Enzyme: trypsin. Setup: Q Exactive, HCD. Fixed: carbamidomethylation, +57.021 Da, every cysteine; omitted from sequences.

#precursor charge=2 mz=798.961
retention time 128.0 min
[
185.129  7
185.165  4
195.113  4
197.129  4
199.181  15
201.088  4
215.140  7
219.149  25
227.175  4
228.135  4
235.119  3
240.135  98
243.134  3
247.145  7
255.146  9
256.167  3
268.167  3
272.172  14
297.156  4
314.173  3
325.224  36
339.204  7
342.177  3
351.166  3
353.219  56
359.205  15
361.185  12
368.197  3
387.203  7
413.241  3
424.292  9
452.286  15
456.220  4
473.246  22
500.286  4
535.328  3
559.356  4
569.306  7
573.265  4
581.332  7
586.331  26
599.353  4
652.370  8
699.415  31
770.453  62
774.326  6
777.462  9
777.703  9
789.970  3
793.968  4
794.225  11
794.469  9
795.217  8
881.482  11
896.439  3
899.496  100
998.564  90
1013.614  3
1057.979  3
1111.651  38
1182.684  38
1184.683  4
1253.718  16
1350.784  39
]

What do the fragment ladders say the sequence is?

For the precursor at m/z 798.961 in charge state 2+, the neutral mass is 1595.907 Da.

For the y series, read from the C-terminus and start from water plus a proton (19.018):
y2 272.172: +253.154 = a gap that fits P + R (order open)
y3 359.205: +87.033 = S
y4 473.246: +114.041 = N
y5 586.331: +113.085 = L/I
y6 699.415: +113.084 = L/I
y7 770.453: +71.038 = A
y8 899.496: +129.043 = E
y9 998.564: +99.068 = V
y10 1111.651: +113.087 = L/I
y11 1182.684: +71.033 = A
y12 1253.718: +71.034 = A
y13 1350.784: +97.066 = P
Interval from the last y ion to the full peptide (MH+): 246.13 = a gap that fits F + V (order open)

Here is the b series, read from the N-terminus and starting from a proton (1.007):
b2 247.145: +246.138 = a gap that fits F + V (order open)
b? 599.353: +352.208 = a gap (residues unknown)

Partial sequence: [246.138 Da]PAALVEALLNS[253.154 Da]. Read L as L or I.

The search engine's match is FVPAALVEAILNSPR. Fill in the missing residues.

- FV: calculated 246.137, observed 246.138
- PR: calculated 253.154, observed 253.154
The whole peptide comes to 1595.904 Da, against 1595.907 measured.

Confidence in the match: 0.99
Peak assignments:
272.172: y2
359.205: y3
473.246: y4
586.331: y5
699.415: y6
770.453: y7
899.496: y8
998.564: y9
1111.651: y10
1182.684: y11
1253.718: y12
1350.784: y13
247.145: b2
599.353: b6
255.146: y2-17
342.177: y3-17
456.220: y4-17
569.306: y5-17
881.482: y8-18
219.149: a2
185.129: int. AL
197.129: int. VP
199.181: int. IL-28
201.088: int. EA
227.175: int. IL
228.135: int. LN
240.135: int. PAA
256.167: int. AAL
268.167: int. VPA
314.173: int. EAI
339.204: int. VPAA
353.219: int. PAAL
413.241: int. ALVE
452.286: int. PAALV
581.332: int. PAALVE